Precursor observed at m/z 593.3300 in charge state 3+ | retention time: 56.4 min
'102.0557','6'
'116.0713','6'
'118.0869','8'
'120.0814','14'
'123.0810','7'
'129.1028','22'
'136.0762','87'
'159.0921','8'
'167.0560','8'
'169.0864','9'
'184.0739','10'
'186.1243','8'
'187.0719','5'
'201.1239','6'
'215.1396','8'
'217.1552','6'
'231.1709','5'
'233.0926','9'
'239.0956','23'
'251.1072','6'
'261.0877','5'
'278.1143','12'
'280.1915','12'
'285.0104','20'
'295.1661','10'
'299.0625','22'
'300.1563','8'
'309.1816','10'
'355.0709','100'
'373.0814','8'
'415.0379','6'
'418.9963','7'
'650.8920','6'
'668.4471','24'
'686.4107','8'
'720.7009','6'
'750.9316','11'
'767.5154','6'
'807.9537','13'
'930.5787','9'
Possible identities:
  YNEAAGNKYVPRAILV (very strong)
Molecular formula: C81H128N22O23 | Bonds covered: 9 of 15 | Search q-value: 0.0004 | Taxon: Mus musculus | Observed mass: 1776.968 Da
Peaks accounted for: 102.0557 imm(E), 118.0869 y1, 136.0762 imm(Y), 231.1709 y2, 261.0877 b2-NH3, 278.1143 b2, 650.8920 y12^2, 668.4471 y6, 686.4107 y13^2, 750.9316 y14^2, 767.5154 y7, 807.9537 y15^2, 930.5787 y8

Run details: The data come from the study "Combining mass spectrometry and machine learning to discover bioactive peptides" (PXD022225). In terms of species, the sample is from Mus musculus. Sample conditions: material: brain; strain: C57BL/KS; genotype: Lepr db/+; health: lean control; time: age 15 weeks. No protease digestion was performed before the peptides were measured. How were the ions fragmented? By HCD.